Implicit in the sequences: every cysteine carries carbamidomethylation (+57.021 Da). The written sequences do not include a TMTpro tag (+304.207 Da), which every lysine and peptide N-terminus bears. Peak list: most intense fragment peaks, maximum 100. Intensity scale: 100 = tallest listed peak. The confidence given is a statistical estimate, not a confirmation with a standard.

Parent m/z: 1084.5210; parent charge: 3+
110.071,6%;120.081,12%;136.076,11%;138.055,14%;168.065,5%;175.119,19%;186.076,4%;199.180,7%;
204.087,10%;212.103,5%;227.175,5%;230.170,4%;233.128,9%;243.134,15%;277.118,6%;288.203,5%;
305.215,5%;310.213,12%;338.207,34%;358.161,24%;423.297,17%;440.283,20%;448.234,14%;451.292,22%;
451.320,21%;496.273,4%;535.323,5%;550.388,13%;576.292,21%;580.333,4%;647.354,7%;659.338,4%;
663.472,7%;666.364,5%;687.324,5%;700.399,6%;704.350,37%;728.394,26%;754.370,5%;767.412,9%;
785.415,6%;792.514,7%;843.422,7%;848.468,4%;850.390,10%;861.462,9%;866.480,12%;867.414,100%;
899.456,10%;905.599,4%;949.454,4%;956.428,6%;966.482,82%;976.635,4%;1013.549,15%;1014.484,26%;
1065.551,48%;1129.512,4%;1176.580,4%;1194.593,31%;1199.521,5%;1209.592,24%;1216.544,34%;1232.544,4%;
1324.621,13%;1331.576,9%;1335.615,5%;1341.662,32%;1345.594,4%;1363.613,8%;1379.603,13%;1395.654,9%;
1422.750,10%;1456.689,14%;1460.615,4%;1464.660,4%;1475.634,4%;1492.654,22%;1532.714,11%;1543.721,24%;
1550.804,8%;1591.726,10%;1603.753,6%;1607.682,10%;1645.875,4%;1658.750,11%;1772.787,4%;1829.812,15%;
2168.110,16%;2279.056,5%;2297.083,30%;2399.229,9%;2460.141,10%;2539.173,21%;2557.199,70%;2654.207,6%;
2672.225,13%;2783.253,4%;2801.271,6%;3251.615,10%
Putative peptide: Q(-17.03)LIIEDPYYGNDSDFEVVYQQCLR [low, 50%]
Neutral mass: 3250.541 Da
Peak labels:
120.08: Imm-F
136.08: Imm-Y
175.12: y1
288.20: y2
305.22: tag ion
358.16: internal-IED
448.23: y3
576.29: y4
687.32: y5-NH3
704.35: y5
850.39: y6-NH3
867.41: y6
949.45: y7-NH3
966.48: y7
1065.55: y8
1176.58: y9-H2O
1194.59: y9
1341.66: y10
1422.75: b9
1456.69: y11
1543.72: y12
1658.75: y13
1772.79: y14
1829.81: y15

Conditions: Sample source (organism): Rattus norvegicus. Sample details: material: hippocampus; time: young adult (8 weeks old at start); tmt mix: ethanol gavage and water gavage rats; fraction: 17. Enzymatic digestion was performed using trypsin. Instrument: Q Exactive HF.